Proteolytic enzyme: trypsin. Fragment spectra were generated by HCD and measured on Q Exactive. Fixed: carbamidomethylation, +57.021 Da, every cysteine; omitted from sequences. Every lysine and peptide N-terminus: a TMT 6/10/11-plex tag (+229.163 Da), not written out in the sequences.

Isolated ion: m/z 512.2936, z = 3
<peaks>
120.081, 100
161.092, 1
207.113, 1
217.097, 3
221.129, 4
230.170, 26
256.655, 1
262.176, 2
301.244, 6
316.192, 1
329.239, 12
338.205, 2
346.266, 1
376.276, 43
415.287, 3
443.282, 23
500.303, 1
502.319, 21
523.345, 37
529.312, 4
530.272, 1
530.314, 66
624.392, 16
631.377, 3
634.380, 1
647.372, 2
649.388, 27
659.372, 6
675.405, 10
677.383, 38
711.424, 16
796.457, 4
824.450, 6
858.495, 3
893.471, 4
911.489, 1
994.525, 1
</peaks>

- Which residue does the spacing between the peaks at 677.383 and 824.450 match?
  Observed difference: 147.067. Matching residue: phenylalanine (F). Residue mass: 147.068.

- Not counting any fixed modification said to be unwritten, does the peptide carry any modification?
  No.

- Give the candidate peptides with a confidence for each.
  VNSFFSTFK
How sure: high, 99%

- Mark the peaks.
  120.081	imm. F
230.170	intact tag
262.176	y(2)^2+
301.244	a(1)
329.239	b(1)
376.276	y(1)
415.287	a(2)
443.282	b(2)
502.319	a(3)
523.345	y(2)
530.314	b(3)
624.392	y(3)
649.388	a(4)
659.372	b(4)-H2O
677.383	b(4)
711.424	y(4)
796.457	a(5)
824.450	b(5)
858.495	y(5)
893.471	b(6)-H2O
911.489	b(6)
994.525	b(7)-H2O